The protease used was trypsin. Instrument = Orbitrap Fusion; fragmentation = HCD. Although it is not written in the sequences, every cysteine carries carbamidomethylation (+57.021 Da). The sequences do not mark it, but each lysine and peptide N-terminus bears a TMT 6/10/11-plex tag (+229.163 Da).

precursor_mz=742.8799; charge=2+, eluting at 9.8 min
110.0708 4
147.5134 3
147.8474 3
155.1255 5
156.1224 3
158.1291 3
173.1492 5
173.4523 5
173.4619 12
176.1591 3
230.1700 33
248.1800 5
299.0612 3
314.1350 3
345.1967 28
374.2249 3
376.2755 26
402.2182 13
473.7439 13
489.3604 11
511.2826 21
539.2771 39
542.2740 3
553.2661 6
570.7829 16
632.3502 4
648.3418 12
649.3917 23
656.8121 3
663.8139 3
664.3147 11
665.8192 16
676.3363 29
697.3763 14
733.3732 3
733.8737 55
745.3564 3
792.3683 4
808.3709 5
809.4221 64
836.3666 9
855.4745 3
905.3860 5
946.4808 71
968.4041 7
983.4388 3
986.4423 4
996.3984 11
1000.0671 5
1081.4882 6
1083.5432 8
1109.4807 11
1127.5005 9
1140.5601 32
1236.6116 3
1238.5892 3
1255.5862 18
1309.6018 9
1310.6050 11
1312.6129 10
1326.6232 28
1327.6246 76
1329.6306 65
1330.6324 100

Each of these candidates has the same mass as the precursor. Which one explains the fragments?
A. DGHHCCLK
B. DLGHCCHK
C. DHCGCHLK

Which one? A, DGHHCCLK.

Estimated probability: 99%
Peaks accounted for: y5 946.4808; y4 809.4221; p-H2O++ 733.8737; b3 539.2771; whole tag 230.1700; y7 1140.5601; b4 676.3363; b1 345.1967; y1 376.2755; y3 649.3917; a3 511.2826; y7++ 570.7829; b2 402.2182; y5++ 473.7439; a4 648.3418; b7 1109.4807; y2 489.3604; b6 996.3984; b5 836.3666; y6 1083.5432; a6 968.4041; a7 1081.4882; a5 808.3709; imm H 110.0708; y6++ 542.2740; a2 374.2249